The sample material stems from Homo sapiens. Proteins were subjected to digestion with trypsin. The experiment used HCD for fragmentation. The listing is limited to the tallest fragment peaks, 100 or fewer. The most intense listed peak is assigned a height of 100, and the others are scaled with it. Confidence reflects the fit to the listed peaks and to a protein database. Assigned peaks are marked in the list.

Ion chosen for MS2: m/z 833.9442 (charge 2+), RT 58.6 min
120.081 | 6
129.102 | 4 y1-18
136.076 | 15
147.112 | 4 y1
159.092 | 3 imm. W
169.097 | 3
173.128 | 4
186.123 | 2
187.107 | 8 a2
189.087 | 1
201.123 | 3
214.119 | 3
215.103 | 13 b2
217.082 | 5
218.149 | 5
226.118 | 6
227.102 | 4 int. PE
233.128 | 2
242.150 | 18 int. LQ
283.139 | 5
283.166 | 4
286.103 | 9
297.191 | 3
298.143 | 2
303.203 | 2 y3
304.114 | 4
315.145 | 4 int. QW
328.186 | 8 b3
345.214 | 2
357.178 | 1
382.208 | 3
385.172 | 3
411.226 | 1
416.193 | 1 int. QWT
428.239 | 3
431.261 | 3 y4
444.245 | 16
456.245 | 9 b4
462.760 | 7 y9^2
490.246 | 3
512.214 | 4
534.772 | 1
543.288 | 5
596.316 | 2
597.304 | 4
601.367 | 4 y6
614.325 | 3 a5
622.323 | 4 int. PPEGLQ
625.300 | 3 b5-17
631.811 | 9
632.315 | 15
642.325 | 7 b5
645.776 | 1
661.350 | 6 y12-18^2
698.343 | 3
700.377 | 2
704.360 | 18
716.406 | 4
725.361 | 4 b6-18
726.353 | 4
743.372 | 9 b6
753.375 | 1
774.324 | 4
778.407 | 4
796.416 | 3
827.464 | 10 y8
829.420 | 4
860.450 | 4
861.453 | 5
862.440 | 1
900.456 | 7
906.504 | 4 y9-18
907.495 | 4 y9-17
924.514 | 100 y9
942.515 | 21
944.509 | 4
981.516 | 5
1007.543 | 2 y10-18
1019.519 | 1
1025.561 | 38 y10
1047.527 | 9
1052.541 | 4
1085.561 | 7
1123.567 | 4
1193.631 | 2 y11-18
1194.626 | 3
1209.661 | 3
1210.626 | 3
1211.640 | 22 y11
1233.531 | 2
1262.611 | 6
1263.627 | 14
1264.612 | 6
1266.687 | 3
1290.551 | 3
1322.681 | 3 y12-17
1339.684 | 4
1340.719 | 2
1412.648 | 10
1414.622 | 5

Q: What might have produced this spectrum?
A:
1. N[+0.9840]VLQWTPPEGLQGVK (confidence 99%)

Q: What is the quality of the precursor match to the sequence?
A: From the calculated m/z, 833.9436, an error of +0.7 ppm follows.

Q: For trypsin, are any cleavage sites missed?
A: No, none.

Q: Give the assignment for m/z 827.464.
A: m/z 827.464 represents y8, namely the last 8 residues (PEGLQGVK), charge 1+.

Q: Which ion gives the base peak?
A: The ion at m/z 924.514 is y9, corresponding to the last 9 residues (PPEGLQGVK), charge 1+.